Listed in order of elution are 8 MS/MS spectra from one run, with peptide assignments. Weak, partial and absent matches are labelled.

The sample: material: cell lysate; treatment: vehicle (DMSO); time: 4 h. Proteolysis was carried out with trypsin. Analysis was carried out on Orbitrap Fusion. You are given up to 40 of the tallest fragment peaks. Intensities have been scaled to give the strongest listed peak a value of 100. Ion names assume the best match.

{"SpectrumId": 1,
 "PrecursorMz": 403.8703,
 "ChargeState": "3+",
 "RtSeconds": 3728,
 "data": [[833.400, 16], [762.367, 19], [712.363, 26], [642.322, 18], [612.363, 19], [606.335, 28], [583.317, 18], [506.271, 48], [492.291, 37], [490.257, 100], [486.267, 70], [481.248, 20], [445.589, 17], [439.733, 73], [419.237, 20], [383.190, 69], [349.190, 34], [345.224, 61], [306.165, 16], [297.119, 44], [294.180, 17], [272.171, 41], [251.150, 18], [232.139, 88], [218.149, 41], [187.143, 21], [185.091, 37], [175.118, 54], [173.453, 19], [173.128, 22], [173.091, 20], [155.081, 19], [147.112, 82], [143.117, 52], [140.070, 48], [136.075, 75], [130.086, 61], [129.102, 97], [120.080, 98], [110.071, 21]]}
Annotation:
mz,ion
147.112,y1 +K
218.149,y2 +A
349.190,y3 +M
383.190,y6 2+ +REM
439.733,y7 2+ +L
490.257,y8 2+ +T
129.102,y1-H2O
130.086,y1-NH3
481.248,y8-H2O 2+
583.317,b5-H2O
712.363,b6-H2O
Best candidate: ETTLREMMAK [0.98]
PTMs: none | Calculated monoisotopic mass: 1208.5893 Da | Precursor mass error: -0.2 ppm | Matched intensity: 37%

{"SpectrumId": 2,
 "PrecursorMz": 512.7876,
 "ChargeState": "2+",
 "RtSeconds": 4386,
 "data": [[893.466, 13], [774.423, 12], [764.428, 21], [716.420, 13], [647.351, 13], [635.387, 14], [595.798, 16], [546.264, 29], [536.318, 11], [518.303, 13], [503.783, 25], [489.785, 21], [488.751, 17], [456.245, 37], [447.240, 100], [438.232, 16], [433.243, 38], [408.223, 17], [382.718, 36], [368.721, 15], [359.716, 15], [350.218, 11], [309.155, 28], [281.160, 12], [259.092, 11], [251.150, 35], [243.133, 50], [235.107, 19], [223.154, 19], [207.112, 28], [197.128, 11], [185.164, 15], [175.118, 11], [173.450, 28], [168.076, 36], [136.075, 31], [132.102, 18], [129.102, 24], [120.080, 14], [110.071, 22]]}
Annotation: no ion series assigned
Best candidate: not identified

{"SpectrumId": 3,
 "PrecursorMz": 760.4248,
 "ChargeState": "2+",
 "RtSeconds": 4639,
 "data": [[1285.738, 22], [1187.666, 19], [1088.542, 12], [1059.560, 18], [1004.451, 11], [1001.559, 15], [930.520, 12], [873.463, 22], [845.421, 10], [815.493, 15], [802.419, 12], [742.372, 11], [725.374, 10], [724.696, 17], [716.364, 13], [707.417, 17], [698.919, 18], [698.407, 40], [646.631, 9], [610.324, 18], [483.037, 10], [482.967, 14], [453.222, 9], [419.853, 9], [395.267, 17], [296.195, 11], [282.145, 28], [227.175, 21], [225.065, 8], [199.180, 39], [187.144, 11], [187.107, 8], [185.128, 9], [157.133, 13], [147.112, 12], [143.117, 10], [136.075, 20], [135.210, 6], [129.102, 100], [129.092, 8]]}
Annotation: no ion series assigned
Best candidate: unknown

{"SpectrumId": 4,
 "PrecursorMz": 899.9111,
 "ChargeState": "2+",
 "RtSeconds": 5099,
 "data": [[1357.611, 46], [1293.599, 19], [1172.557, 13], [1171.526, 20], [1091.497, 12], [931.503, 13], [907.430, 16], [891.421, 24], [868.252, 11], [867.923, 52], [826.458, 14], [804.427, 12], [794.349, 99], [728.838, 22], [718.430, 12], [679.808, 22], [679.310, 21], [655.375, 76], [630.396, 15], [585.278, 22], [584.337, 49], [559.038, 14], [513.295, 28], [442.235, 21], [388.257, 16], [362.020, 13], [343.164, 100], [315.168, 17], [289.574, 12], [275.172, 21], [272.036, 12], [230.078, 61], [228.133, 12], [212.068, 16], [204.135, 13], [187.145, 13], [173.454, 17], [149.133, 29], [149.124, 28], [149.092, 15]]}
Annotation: no ion series assigned
Best candidate: unassigned

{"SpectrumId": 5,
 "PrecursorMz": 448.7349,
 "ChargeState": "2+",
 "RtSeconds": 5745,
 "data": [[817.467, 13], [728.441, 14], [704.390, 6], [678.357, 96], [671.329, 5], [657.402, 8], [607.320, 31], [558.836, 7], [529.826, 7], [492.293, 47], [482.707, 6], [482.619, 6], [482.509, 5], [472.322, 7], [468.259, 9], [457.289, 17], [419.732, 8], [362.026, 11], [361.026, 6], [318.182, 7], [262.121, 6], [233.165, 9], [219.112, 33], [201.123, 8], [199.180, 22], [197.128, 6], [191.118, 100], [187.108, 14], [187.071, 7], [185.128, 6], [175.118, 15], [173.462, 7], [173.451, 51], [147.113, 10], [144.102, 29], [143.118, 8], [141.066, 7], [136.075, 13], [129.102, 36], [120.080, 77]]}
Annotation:
mz,ion
175.118,y1 +R
492.293,y4 +GFL
607.320,y5 +D
678.357,y6 +A
219.112,b2 +AF
191.118,a2
187.071,internal AD
318.182,internal GFL
120.080,imm(F)
Best candidate: AFADGFLR [0.75]

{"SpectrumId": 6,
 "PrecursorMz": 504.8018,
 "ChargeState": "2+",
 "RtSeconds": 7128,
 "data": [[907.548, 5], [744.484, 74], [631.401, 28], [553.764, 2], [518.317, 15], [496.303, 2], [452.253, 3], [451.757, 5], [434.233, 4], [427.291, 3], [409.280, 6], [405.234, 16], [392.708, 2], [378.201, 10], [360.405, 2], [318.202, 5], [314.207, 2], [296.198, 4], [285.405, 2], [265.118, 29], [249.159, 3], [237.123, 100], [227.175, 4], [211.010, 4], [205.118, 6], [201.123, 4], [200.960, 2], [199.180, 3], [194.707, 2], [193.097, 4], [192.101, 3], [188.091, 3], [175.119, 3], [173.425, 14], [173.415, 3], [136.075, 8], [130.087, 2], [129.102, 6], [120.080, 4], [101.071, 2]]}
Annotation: no ion series assigned
Best candidate: unassigned

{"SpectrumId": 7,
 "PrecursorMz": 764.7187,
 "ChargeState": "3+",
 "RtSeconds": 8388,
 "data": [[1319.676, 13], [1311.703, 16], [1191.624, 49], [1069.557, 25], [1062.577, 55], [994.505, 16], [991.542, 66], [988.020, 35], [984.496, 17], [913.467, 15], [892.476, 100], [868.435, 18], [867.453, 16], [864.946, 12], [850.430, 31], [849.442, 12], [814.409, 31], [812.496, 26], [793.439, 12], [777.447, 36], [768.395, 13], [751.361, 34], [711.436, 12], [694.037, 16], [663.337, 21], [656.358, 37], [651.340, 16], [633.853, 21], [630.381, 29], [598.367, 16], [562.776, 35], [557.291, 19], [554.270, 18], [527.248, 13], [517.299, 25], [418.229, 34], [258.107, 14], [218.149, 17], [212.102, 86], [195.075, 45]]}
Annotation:
mz,ion
793.439,y7
1069.557,y9 +FE
527.248,b11 2+
562.776,b12 2+ +A
Best candidate: IGSHSSGEIGQAVFEAIYGELK [0.50]

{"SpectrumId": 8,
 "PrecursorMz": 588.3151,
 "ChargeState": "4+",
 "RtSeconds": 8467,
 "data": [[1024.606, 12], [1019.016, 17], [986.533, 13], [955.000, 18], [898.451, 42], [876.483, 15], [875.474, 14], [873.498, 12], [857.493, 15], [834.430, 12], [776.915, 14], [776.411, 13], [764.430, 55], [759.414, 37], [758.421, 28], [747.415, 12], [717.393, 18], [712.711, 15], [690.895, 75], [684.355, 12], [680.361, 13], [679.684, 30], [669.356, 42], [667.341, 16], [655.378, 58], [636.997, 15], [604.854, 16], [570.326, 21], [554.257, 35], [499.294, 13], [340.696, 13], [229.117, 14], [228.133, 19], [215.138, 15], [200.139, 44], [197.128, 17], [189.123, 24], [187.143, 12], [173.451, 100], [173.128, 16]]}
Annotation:
mz,ion
340.696,y5 2+
684.355,y11 2+
776.411,y13 2+ +AI
898.451,y15 2+ +ED
955.000,y16 2+ +I
636.997,y16 3+
1019.016,y18 2+ +GA
679.684,y18 3+
712.711,y19 3+ +V
215.138,b2 +LT
197.128,b2-H2O
187.143,a2
228.133,internal VGA
776.915,y13 2+ iso1
Best candidate: LTVGAIEDAIEKAFPDYSVRR [0.90]
PTMs: none | Calculated monoisotopic mass: 2349.2329 Da | Precursor mass error: -0.7 ppm | Matched intensity: 26%